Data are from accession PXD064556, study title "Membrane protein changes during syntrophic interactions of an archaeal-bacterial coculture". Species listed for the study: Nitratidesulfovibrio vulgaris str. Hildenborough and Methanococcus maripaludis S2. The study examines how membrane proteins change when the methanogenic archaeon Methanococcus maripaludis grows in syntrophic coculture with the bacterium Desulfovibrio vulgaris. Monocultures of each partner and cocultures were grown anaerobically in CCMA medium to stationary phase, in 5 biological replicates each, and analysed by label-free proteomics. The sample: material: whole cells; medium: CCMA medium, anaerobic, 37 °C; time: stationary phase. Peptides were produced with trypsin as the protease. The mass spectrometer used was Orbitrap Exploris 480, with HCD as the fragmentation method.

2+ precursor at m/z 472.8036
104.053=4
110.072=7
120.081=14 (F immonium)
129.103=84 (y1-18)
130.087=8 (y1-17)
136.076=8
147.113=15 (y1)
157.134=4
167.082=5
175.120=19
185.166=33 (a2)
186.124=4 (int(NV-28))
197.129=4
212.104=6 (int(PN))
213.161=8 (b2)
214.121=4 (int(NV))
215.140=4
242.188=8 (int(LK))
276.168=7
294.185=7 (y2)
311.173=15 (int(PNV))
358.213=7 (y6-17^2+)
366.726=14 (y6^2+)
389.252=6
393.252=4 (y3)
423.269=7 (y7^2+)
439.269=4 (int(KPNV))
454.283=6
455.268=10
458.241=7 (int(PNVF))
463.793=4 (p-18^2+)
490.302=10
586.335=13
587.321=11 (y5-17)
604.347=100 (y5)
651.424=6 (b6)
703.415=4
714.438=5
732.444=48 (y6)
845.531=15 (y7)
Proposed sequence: VLKPNVFK, 75% or VIKPNVFK, 25%